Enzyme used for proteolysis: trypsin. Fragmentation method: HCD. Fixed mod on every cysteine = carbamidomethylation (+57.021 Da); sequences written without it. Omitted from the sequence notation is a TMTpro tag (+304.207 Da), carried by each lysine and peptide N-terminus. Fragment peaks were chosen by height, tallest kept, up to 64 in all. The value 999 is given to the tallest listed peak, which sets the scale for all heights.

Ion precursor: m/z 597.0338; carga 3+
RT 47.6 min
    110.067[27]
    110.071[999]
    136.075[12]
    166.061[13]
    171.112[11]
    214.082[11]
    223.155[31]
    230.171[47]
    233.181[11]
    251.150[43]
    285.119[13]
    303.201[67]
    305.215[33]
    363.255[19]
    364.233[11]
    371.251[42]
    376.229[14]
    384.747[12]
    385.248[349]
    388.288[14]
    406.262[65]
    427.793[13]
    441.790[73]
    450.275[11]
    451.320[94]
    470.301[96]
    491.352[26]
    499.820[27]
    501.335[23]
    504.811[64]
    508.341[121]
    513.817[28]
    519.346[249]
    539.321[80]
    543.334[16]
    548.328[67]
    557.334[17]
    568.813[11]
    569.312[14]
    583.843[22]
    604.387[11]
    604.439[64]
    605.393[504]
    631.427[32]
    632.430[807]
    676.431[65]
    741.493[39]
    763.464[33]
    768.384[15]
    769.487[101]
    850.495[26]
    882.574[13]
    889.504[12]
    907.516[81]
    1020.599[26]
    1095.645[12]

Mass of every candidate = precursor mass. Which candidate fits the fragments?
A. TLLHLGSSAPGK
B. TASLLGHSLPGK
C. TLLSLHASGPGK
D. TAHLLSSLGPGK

A = TLLHLGSSAPGK. Looking at matched b and y ions, we get 19 for A, 5 for B, 7 for C and 5 for D.

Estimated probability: 99%
Assigned peaks: 110.071 = imm H, 632.430 = b3, 605.393 = y3, 385.248 = b4 2+, 519.346 = b2, 508.341 = y2, 769.487 = b4, 470.301 = b6 2+, 451.320 = y1, 907.516 = y7, 441.790 = b5 2+, 548.328 = b8-H2O 2+, 303.201 = y3 2+, 406.262 = b1, 676.431 = y4, 604.439 = a3, 504.811 = b7-H2O 2+, 251.150 = int LH, 741.493 = a4, 763.464 = y5, 305.215 = cleaved tag, 223.155 = int LH-CO, 513.817 = b7 2+, 1020.599 = y8, 491.352 = a2, 850.495 = y6, 501.335 = b2-H2O, 583.843 = b9-H2O 2+, 557.334 = b8 2+, 882.574 = b5, 1095.645 = b8-H2O, 889.504 = y7-H2O, 364.233 = int LLH, 171.112 = int LG